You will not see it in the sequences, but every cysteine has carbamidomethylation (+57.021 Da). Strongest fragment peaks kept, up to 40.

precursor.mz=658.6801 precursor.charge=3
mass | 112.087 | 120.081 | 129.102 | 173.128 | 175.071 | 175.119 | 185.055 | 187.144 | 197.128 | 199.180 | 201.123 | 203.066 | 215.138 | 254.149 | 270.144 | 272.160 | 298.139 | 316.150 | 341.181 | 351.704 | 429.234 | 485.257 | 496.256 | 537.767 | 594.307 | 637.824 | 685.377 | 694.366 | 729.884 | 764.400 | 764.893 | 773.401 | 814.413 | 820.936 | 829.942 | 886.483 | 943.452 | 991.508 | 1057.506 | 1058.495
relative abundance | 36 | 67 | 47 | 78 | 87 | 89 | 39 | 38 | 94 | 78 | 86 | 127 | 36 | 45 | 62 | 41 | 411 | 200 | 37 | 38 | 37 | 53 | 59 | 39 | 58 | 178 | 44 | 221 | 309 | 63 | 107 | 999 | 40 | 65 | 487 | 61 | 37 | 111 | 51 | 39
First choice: DSLLSALSLNEESLGNRR
Confidence: very high, 99%
Chemical formula: C81H140N26O31
Calculated monoisotopic mass: 1973.0178 Da
Precursor error: +0.3 ppm
Explained intensity: 86%
Bond coverage: 10 of 17
Protein match: Eukaryotic translation initiation factor 4B (EIF4B, P23588)
Position in protein: 148-165
Precursor neutral mass: 1973.018 Da
Residues the ladder does not order: D1-S2, N10-E12, S13-R17
Peak assignments: {"imm(R-NH3)": 112.087, "internal SL-CO": 173.128, "a2": 175.071, "y1": 175.119, "b2-H2O": 185.055, "internal SL": 201.123, "b2": 203.066, "internal LSA-H2O": 254.149, "internal LSA": 272.160, "b3-H2O": 298.139, "b3": 316.150, "y6++": 351.704, "b4": 429.234, "y4-NH3": 485.257, "y9++": 537.767, "y10++": 594.307, "y11++": 637.824, "y6-NH3": 685.377, "y12++": 694.366, "y13++": 729.884, "y14-H2O++": 764.400, "y14-NH3++": 764.893, "y14++": 773.401, "y7-NH3": 814.413, "y15-H2O++": 820.936, "y15++": 829.942, "y16++": 886.483, "y8-NH3": 943.452, "y9-NH3": 1057.506}

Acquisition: Species: Homo sapiens. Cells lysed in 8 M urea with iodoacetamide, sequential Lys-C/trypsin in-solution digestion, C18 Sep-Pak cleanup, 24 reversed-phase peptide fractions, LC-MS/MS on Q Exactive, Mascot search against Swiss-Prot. Sample details: run type: fraction series; strain: MHCC97H; material: cells; health: hepatocellular carcinoma; method: Q Exactive, data-dependent LC-MS/MS. Peptides were fragmented with HCD.